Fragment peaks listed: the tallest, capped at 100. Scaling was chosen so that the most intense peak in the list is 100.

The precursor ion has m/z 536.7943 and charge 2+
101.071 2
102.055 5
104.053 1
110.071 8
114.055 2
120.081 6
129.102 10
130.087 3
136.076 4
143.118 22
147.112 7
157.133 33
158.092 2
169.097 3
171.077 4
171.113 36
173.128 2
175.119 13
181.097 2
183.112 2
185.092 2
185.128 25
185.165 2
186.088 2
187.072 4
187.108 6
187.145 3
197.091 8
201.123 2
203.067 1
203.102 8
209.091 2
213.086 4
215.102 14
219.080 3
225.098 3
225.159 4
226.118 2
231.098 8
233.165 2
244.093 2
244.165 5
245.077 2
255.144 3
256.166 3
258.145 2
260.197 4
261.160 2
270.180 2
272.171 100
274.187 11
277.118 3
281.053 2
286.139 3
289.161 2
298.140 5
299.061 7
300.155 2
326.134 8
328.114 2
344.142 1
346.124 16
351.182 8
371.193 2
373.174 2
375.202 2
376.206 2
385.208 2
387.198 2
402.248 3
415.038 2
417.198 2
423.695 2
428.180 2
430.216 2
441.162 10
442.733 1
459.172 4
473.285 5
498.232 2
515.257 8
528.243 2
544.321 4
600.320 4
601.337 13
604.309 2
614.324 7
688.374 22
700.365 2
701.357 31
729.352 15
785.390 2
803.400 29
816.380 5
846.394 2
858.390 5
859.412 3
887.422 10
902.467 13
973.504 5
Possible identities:
1. VAVDSGAAINR	99%
Mods: none; Elemental formula: C44H77N15O16; Share of listed intensity explained: 26%; Cleavages seen: 10 of 10; Taxon: Arabidopsis thaliana; Observed mass: 1071.574 Da; Cleavage: one end was not made by the enzyme
Assigned peaks: 171.113 b2+, 803.400 y8+, 688.374 y7+, 143.118 a2+, 175.119 y1+, 902.467 y9+, 601.337 y6+, 473.285 y4+, 973.504 y10+, 544.321 y5+, 256.166 internal-AAI, 402.248 y3+, 286.139 internal-AVD, 785.390 y8-H2O+, 373.174 internal-AVDS, 158.092 y1-NH3+, 270.180 b3+, 289.161 y2+, 385.208 b4+, 442.733 y9-H2O++

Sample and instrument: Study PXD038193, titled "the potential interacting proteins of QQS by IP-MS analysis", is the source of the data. The sample was prepared from Arabidopsis thaliana. Peptides were produced with trypsin as the protease. Run on LTQ, fragmented with HCD.